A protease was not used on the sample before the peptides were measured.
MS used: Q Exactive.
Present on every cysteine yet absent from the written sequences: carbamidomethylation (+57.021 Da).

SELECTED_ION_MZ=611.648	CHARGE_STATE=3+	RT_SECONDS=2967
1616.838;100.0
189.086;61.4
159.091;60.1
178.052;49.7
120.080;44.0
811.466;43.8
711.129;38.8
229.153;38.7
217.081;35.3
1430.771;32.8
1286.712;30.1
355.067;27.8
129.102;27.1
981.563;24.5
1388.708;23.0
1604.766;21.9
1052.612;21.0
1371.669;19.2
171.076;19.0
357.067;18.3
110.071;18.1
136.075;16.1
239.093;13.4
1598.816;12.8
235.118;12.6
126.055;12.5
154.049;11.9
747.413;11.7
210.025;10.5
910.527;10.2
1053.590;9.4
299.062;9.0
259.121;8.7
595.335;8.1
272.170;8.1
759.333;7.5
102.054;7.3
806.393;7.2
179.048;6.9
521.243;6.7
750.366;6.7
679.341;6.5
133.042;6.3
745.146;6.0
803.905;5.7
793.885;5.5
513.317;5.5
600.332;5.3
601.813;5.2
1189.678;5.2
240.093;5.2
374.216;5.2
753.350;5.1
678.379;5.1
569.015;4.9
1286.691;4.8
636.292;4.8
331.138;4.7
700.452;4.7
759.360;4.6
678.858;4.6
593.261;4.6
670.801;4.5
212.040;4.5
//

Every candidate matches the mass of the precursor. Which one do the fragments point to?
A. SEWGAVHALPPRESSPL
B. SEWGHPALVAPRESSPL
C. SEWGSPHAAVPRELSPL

C, namely SEWGSPHAAVPRELSPL. How many b and y ions match? 5 for A, 5 for B and 12 for C.

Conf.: 99%
Ion assignments: 102.054 [imm(E)]; 110.071 [imm(H)]; 159.091 [imm(W)]; 189.086 [a2+]; 217.081 [b2+]; 229.153 [y2+]; 235.118 [int PH]; 331.138 [int WGS]; 595.335 [y11++]; 678.379 [y13-H2O++]; 678.858 [y13-NH3++]; 750.366 [b14-H2O++]; 759.360 [b14++]; 793.885 [b15-H2O++]; 811.466 [y7+]; 910.527 [y8+]; 981.563 [y9+]; 1052.612 [y10+]; 1189.678 [y11+]; 1286.712 [y12+]; 1430.771 [y14+]; 1598.816 [y15-H2O+]; 1604.766 [b15+]; 1616.838 [y15+]